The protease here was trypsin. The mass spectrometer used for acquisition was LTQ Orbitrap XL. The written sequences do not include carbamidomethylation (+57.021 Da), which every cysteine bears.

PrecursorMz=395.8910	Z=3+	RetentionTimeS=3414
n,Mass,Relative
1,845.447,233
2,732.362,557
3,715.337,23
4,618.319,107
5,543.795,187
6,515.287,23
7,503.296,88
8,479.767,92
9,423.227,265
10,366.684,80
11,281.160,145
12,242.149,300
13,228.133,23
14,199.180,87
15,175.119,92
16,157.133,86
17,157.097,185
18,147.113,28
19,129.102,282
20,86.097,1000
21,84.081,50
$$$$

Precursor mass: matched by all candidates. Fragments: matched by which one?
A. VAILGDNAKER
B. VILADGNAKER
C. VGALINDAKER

Answer: C
Tally of matched b and y ions: 5 for A, 3 for B and 12 for C.

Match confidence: near certain
Peak labels: y(1) +R at 175.119, y(4) +AKE at 503.296, y(5) +D at 618.319, y(6) +N at 732.362, y(6)^2 at 366.684, y(7) +I at 845.447, y(7)^2 at 423.227, y(8)^2 +L at 479.767, y(9)^2 +A at 515.287, y(10)^2 +G at 543.795, b(2) +VG at 157.097, b(3) +A at 228.133, y(6)-NH3 at 715.337, a(2) at 129.102, GAL internal at 242.149, K-NH3 immonium at 84.081, L/I immonium at 86.097